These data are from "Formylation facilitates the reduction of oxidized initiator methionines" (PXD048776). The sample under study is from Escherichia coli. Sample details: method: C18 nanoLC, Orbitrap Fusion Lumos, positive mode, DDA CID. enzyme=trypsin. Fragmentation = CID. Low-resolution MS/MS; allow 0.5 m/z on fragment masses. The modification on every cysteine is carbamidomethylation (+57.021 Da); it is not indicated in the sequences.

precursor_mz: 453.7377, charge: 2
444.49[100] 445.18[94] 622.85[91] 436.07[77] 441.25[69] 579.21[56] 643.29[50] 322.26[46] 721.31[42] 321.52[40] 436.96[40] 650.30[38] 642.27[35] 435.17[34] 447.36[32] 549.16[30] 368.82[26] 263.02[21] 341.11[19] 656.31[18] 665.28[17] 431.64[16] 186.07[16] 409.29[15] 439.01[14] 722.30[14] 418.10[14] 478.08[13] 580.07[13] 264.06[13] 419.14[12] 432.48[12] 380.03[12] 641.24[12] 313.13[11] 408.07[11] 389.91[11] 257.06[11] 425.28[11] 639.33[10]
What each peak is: 186.07 = b2, 257.06 = b3, 341.11 = b4-NH3, 418.10 = y7++, 444.49 = prec-H2O++, 478.08 = y3, 549.16 = y4, 650.30 = y5, 721.31 = y6, 722.30 = y6 isotope
Candidate: ANATAW(diox)LK (confidence 0.85); none of these (confidence 0.15)
Modified residues: dioxidation on W6; Elemental formula: C40H63N11O13; Error: +0.2 ppm; Protein: Protein RecA (recA, P0A7G8); Residues: 304-311; Species: Escherichia coli; Precursor neutral mass: 905.461 Da; Residues the ladder does not order: W6-K8